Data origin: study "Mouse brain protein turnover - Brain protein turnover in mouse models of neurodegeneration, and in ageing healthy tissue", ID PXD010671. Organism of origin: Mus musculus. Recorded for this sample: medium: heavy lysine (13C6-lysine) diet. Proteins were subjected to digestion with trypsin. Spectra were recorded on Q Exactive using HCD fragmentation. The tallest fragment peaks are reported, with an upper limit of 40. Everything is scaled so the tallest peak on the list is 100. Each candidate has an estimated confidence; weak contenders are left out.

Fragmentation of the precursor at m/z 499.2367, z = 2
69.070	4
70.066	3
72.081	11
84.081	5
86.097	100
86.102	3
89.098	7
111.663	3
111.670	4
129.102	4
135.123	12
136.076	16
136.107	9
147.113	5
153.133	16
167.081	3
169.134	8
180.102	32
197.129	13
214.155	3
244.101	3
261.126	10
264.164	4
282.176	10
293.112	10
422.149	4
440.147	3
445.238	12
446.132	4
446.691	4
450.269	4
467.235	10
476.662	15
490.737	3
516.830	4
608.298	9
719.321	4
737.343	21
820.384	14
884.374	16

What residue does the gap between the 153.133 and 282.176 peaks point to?
Delta = 129.043; match: glutamate (E) (residue mass 129.043).

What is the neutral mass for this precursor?
Neutral mass = 2 × (m/z − 1.00728) = 996.459 Da.

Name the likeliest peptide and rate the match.
IM[+15.9949]EYYEK[+6.0201] (high)

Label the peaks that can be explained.
86.097 immonium L/I
737.343 y5
153.133 y1
884.374 y6
136.076 immonium Y
820.384 y6-64
197.129 b2-64
135.123 y1-18
445.238 y3
261.126 b2
282.176 y2
467.235 parent-64^2
293.112 EY internal
136.107 y1-17
608.298 y4
264.164 y2-18
440.147 M[+15.9949]EY internal

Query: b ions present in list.
b2.